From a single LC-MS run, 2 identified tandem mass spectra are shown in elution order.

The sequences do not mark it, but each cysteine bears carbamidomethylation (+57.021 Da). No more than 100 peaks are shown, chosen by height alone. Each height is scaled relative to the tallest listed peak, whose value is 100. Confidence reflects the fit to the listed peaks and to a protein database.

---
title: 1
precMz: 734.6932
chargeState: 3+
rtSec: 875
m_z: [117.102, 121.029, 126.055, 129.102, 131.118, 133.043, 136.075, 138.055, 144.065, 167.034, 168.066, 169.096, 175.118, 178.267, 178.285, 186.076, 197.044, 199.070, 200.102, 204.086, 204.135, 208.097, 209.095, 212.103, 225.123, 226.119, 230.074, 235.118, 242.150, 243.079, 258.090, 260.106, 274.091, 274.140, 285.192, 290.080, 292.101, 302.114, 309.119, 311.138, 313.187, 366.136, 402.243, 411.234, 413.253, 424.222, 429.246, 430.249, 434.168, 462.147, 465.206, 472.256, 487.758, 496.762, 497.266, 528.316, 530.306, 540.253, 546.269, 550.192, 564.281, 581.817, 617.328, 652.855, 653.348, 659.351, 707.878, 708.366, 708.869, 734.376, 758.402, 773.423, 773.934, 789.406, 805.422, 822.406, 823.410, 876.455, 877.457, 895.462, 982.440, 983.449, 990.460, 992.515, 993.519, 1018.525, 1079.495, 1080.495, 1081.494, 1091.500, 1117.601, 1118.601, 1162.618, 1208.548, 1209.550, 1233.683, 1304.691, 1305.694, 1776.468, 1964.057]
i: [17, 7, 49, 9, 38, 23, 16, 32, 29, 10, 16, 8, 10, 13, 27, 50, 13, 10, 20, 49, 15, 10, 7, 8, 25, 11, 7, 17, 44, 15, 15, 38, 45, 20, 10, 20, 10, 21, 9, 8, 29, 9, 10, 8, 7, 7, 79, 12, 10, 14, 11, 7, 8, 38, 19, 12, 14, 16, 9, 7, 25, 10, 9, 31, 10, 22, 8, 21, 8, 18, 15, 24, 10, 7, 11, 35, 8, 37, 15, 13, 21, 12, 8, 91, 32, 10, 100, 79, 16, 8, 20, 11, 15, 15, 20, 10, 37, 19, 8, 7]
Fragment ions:
* 204.14 = y2
* 429.25 = y4
* 528.32 = y5
* 758.40 = y7
* 895.46 = y8
* 992.52 = y9
* 496.76 = y9²⁺
* 1162.62 = y11
* 581.82 = y11²⁺
* 617.33 = y12²⁺
* 1304.69 = y13
* 652.86 = y13²⁺
* 242.15 = b2
* 313.19 = b3
* 1018.53 = b10
* 1117.60 = b11
* 129.10 = y1-H2O
* 411.23 = y4-H2O
* 487.76 = y9-H2O²⁺
* 707.88 = y14-H2O²⁺
* 708.37 = y14-NH3²⁺
* 225.12 = b2-NH3
* 424.22 = b5-NH3
* 285.19 = a3
* 138.06 = oxonium HexNAc fragment
* 144.07 = oxonium HexNAc fragment
* 168.07 = oxonium HexNAc-2H2O
* 186.08 = oxonium HexNAc-H2O
* 204.09 = oxonium HexNAc
* 274.09 = oxonium NeuAc-H2O
* 292.10 = oxonium NeuAc
* 366.14 = oxonium HexHexNAc
* 773.42 = Y0²⁺
* 200.10 = internal QA
* 226.12 = internal PQ
* 235.12 = internal PH
* 465.21 = internal PHTE
* 564.28 = internal PHTEV
* 430.25 = y4 M+1
* 497.27 = y9²⁺ M+1
* 708.87 = y14-NH3²⁺ M+1
* 993.52 = y9 M+1
* 1118.60 = b11 M+1
* 1305.69 = y13 M+1
First choice: LQAAGLPHT[Glycan:O-HexNAc1Hex1NeuAc1]EVPQGK
How sure: 90%

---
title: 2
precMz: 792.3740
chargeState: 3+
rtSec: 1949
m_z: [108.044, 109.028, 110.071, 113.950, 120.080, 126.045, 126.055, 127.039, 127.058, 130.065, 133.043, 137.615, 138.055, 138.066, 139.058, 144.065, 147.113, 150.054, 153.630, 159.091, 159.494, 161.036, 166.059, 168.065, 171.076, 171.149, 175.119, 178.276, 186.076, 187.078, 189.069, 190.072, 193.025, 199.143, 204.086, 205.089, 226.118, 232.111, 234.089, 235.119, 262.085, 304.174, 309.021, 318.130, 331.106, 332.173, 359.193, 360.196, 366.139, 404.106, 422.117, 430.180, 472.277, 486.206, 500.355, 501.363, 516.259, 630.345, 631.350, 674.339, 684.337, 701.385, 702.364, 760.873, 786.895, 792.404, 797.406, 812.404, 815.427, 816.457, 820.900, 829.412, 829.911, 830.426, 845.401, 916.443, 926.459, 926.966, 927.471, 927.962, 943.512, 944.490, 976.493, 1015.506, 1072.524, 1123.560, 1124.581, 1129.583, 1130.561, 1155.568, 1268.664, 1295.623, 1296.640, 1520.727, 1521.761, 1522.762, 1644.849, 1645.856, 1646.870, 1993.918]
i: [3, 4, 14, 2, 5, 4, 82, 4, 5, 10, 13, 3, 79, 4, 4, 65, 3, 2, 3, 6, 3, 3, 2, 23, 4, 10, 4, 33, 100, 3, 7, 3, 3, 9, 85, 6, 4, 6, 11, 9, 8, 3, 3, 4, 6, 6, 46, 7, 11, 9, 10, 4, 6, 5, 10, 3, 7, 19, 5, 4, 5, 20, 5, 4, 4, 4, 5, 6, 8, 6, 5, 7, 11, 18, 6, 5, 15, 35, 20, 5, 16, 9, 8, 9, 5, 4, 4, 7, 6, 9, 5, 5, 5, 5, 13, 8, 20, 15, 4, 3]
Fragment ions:
* 147.11 = y1
* 359.19 = y3
* 472.28 = y4
* 630.35 = y6
* 701.39 = y7
* 830.43 = y8
* 943.51 = y9
* 1129.58 = y10
* 199.14 = b2
* 516.26 = b5
* 815.43 = b7
* 944.49 = b8
* 1015.51 = b9
* 1072.52 = b10
* 812.40 = y8-H2O
* 684.34 = b6-H2O
* 797.41 = b7-H2O
* 926.46 = b8-H2O
* 1155.57 = b11-H2O
* 1268.66 = b12-H2O
* 171.15 = a2
* 138.06 = oxonium HexNAc fragment
* 144.07 = oxonium HexNAc fragment
* 168.07 = oxonium HexNAc-2H2O
* 186.08 = oxonium HexNAc-H2O
* 204.09 = oxonium HexNAc
* 366.14 = oxonium HexHexNAc
* 1644.85 = Y0
* 318.13 = internal TDT
* 159.09 = immonium W
* 139.06 = oxonium HexNAc fragment M+1
* 187.08 = oxonium HexNAc-H2O M+1
* 205.09 = oxonium HexNAc M+1
* 360.20 = y3 M+1
* 631.35 = y6 M+1
* 1645.86 = Y0 M+1
* 1646.87 = Y0 M+2
First choice: VVTDTWLEAGTIPDK with O-linked sugar of composition HexNAc2Hex2 (+730.264 Da) (unlocalised)
How sure: 90%

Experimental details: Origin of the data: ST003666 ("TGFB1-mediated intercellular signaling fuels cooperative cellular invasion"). The sample derives from Homo sapiens. Sample conditions: material: conditioned medium; strain: follower subpopulation. Protease for the digest: trypsin. Acquired on Thermo Orbitrap Fusion Lumos Tribrid with HCD.